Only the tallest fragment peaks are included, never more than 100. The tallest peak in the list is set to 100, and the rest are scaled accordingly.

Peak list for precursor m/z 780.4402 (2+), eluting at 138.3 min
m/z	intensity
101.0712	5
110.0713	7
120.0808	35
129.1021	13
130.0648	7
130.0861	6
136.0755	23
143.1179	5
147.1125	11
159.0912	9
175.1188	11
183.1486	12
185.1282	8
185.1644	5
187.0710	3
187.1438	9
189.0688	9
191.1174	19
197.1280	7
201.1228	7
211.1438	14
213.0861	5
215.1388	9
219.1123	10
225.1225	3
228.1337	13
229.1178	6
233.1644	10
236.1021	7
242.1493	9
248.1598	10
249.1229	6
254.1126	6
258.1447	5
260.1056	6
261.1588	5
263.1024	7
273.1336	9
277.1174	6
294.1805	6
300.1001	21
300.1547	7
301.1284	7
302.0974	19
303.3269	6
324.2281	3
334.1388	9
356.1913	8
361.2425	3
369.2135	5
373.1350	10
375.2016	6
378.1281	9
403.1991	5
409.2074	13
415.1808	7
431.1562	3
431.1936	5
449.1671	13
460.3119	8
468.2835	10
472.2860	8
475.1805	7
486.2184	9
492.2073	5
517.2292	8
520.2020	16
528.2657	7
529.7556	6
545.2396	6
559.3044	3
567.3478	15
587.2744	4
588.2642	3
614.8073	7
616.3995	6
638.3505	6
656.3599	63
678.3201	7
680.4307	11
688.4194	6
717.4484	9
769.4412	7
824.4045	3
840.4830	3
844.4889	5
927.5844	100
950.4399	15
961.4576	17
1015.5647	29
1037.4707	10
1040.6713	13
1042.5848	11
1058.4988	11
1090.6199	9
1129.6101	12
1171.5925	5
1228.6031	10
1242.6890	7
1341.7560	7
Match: AFDDALPLTGVVLTK
Estimated probability: 0.99
Molecular formula: C72H118N16O22 | Calculated mass: 1558.8607 Da | Mass error: +3.3 ppm | Measured neutral mass: 1558.866 Da
Marked peaks:
147.1125 y1
248.1598 y2
361.2425 y3
460.3119 y4
616.3995 y6
717.4484 y7
927.5844 y9
1040.6713 y10
1341.7560 y13
219.1123 b2
334.1388 b3
449.1671 b4
520.2020 b5
129.1021 y1-18
130.0861 y1-17
431.1562 b4-18
191.1174 a2
492.2073 a5
258.1447 int(TGV)
300.1547 int(DAL)
302.0974 int(DDA)
324.2281 int(LPL)
369.2135 int(PLTG)
378.1281 int(FDD)
415.1808 int(DDAL)
468.2835 int(PLTGV)
567.3478 int(PLTGVV)
120.0808 immonium F

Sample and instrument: Metaproteogenomic study of filamentous chemosynthetic microbial biofilms at a shallow-water CO2/H2S gas vent, comparing a young biofilm (grown 4 days on glass slides) with an established filament community on rocks. One sample of each stage was analysed by label-free metaproteomics, with metagenomes used for protein identification. The sample: organism: microbial mat metagenome (Epsilon- and Gammaproteobacteria); material: filamentous microbial biofilm; setting: shallow-water marine gas vent, about 3 m depth; extract: total protein, Laemmli buffer and urea, in-gel trypsin digest; method: label-free nanoLC-MS/MS, C18, Q Exactive HF, data-dependent acquisition. Digestion of the proteins employed trypsin.